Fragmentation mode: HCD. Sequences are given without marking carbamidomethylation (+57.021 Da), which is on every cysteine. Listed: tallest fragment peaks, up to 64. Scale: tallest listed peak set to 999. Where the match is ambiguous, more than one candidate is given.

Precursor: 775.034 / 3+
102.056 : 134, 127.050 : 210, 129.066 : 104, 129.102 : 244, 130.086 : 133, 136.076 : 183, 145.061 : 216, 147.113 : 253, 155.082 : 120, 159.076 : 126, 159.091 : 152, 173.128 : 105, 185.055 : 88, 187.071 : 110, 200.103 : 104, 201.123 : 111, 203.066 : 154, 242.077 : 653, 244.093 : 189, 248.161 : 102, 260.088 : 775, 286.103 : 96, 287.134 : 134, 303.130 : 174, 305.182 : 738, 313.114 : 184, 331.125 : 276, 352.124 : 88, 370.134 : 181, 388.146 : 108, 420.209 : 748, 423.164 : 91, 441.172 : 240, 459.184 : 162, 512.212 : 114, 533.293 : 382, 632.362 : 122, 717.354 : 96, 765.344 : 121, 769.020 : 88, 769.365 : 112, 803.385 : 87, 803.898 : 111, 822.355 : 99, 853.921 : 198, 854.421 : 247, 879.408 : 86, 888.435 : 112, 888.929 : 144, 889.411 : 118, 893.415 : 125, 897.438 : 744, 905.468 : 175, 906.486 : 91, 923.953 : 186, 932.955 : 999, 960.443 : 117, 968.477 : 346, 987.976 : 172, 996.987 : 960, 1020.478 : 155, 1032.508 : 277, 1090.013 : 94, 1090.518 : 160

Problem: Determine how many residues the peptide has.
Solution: It contains 24 residues.

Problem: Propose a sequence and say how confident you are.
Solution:
#1 GSDAGAASTTARAEGDSWVLN(deam)GTK (confidence 99%)

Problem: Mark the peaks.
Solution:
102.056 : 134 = imm(E), 127.050 : 210 = b2-H2O, 129.066 : 104 = int(AG), 129.102 : 244 = y1-H2O, 130.086 : 133 = y1-NH3, 136.076 : 183 = ?, 145.061 : 216 = b2, 147.113 : 253 = y1, 155.082 : 120 = ?, 159.076 : 126 = int(AS), 159.091 : 152 = imm(W), 173.128 : 105 = ?, 185.055 : 88 = int(SD-H2O), 187.071 : 110 = int(DA), 200.103 : 104 = int(AGA), 201.123 : 111 = ?, 203.066 : 154 = int(SD), 242.077 : 653 = b3-H2O, 244.093 : 189 = int(DAG), 248.161 : 102 = y2, 260.088 : 775 = b3, 286.103 : 96 = ?, 287.134 : 134 = int(GAAS), 303.130 : 174 = a4, 305.182 : 738 = y3, 313.114 : 184 = b4-H2O, 331.125 : 276 = b4, 352.124 : 88 = ?, 370.134 : 181 = b5-H2O, 388.146 : 108 = b5, 420.209 : 748 = y4, 423.164 : 91 = ?, 441.172 : 240 = b6-H2O, 459.184 : 162 = b6, 512.212 : 114 = b7-H2O, 533.293 : 382 = y5, 632.362 : 122 = y6, 717.354 : 96 = y13++, 765.344 : 121 = ?, 769.020 : 88 = ?, 769.365 : 112 = ?, 803.385 : 87 = ?, 803.898 : 111 = ?, 822.355 : 99 = ?, 853.921 : 198 = y16++, 854.421 : 247 = y16++ 13C, 879.408 : 86 = ?, 888.435 : 112 = ?, 888.929 : 144 = y17-NH3++, 889.411 : 118 = ?, 893.415 : 125 = ?, 897.438 : 744 = y17++, 905.468 : 175 = y8, 906.486 : 91 = ?, 923.953 : 186 = y18-H2O++, 932.955 : 999 = y18++, 960.443 : 117 = ?, 968.477 : 346 = y19++, 987.976 : 172 = y20-H2O++, 996.987 : 960 = y20++, 1020.478 : 155 = ?, 1032.508 : 277 = y21++, 1090.013 : 94 = y22++, 1090.518 : 160 = y22++ 13C

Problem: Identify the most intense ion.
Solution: For m/z 932.955, the assignment is y18++: the last 18 residues (ASTTARAEGDSWVLNGTK), charge 2+.

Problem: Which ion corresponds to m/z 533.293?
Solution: The peak at m/z 533.293 is y5: the last 5 residues (LNGTK), charge 1+.